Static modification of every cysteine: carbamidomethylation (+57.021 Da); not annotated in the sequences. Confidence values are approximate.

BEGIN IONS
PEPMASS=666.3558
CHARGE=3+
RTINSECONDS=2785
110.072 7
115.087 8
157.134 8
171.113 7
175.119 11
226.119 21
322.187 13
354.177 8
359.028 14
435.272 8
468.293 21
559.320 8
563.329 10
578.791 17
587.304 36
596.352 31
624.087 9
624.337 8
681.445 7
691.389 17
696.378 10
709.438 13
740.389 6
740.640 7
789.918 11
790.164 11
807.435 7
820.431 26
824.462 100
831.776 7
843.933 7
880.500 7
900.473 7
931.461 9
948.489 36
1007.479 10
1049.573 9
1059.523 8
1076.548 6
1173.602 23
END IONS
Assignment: RTPLQLDPQQEQQLFR
How sure: high, 99%
Alternative assignments: none found
Elemental formula: C87H141N27O27; Monoisotopic mass: 1996.0490 Da; Explained intensity: 73%; Bonds covered: 12 of 15; Protein: GAS2-like protein 1 (GAS2L1, Q99501); Taxon: Homo sapiens; Precursor neutral mass: 1996.046 Da; Order not shown by the fragments: R1-L4
Fragment assignments: {"y1": 175.119, "PQ internal": 226.119, "y2": 322.187, "PQQ internal": 354.177, "y3": 435.272, "b4": 468.293, "y4": 563.329, "y9-NH3^2+": 578.791, "y9^2+": 587.304, "b5": 596.352, "y5": 691.389, "b6": 709.438, "b7-NH3": 807.435, "y6": 820.431, "b7": 824.462, "y7-NH3": 931.461, "y7": 948.489, "b9": 1049.573, "y8-NH3": 1059.523, "y8": 1076.548, "y9": 1173.602}

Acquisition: The sample was prepared from Homo sapiens. Fragmentation type: HCD.